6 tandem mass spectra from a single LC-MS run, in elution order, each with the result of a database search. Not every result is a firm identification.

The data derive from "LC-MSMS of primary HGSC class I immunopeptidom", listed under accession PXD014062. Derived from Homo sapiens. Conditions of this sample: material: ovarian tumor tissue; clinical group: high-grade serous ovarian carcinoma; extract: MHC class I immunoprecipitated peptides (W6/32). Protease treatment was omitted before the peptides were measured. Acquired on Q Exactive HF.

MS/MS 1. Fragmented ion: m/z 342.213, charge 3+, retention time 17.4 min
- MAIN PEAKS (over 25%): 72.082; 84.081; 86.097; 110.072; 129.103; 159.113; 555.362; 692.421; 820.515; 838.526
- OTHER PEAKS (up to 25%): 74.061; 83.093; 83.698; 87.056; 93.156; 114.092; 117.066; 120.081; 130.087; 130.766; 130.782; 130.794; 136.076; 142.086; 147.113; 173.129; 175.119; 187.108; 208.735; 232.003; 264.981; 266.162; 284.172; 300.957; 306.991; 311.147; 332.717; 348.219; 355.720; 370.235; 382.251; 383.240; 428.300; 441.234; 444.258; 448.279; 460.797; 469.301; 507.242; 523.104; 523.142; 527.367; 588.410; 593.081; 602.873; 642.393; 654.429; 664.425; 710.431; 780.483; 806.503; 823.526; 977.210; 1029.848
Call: SVTRVVVHK, probability 0.95
Molecular formula: C45H81N15O12
Monoisotopic mass: 1023.6189 Da
Bond coverage: 6 of 8
From protein: Band 4.1-like protein 2 (EPB41L2, O43491)
Labelled peaks:
ion	m/z
a2	159.113
y7	838.526
immonium K-NH3	84.081
y1-H2O	129.103
immonium H	110.072
y7-H2O	820.515
immonium V	72.082
y1	147.113
y1-NH3	130.087
y2	284.172
y2-H2O	266.162
b2	187.108
y3	383.240
b4	444.258
y8++	469.301
y1++	74.061
b6	642.393

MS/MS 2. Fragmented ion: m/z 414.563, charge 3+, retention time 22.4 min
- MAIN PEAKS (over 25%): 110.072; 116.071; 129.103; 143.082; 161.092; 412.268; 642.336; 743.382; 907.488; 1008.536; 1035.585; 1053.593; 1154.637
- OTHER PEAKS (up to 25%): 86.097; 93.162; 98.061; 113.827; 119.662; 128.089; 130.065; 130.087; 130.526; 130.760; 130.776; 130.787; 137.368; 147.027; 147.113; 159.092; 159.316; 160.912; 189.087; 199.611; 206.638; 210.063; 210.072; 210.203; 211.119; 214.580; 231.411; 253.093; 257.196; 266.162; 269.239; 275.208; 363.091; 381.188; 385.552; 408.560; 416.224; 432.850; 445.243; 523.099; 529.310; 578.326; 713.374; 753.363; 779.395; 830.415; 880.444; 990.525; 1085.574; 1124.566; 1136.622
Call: none found

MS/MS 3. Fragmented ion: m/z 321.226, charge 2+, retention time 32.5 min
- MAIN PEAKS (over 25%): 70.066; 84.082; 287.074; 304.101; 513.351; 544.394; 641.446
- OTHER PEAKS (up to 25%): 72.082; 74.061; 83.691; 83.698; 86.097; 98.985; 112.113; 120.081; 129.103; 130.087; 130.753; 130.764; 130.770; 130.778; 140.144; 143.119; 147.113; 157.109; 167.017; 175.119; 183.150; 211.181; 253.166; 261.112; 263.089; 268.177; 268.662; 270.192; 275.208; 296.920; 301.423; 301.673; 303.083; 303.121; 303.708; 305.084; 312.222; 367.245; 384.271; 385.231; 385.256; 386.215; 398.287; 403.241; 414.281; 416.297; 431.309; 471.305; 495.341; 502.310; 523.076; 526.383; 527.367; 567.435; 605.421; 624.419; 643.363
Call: no reliable match

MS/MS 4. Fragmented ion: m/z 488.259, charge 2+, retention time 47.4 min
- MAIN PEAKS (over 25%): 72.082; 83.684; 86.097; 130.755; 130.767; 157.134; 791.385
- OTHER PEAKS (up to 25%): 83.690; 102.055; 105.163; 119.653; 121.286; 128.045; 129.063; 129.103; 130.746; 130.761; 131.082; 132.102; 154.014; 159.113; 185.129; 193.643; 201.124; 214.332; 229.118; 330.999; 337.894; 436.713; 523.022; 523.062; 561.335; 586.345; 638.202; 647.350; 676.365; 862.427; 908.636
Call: LADDSVRSL, probability 0.95
Molecular formula: C40H70N12O16
Monoisotopic mass: 974.5033 Da
Bond coverage: 5 of 8
From protein: Prolyl endopeptidase-like (PREPL, Q4J6C6)
Labelled peaks:
ion	m/z
immonium L/I	86.097
a2	157.134
y7	791.385
immonium V	72.082
y6	676.365
y8	862.427
b2	185.129
y5	561.335
y1	132.102
y2-H2O	201.124

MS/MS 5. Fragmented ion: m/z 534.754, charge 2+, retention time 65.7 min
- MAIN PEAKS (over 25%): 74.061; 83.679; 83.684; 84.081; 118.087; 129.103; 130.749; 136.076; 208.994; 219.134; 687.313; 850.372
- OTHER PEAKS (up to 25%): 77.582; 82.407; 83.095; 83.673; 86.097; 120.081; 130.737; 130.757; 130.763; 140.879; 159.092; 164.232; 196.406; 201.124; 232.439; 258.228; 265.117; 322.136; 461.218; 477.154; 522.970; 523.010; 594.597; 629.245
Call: KEDAGWYTV, probability 0.85; alternatively anything else, probability 0.15
Molecular formula: C49H69N11O16
Monoisotopic mass: 1067.4924 Da
Bond coverage: 3 of 8
From protein: Palladin (PALLD, Q8WX93)
Labelled peaks:
ion	m/z
b6	687.313
immonium Y	136.076
y2	219.134
immonium T	74.061
y1	118.087
b7	850.372
immonium K-NH3	84.081
y2-H2O	201.124
internal YT	265.117
immonium W	159.092

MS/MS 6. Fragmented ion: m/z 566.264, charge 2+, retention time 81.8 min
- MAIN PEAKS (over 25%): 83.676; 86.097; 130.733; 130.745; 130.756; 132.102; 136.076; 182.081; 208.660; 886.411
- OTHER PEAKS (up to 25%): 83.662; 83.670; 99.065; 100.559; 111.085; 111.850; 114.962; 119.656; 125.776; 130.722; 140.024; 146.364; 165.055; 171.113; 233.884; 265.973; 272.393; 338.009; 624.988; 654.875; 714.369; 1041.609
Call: no peptide assigned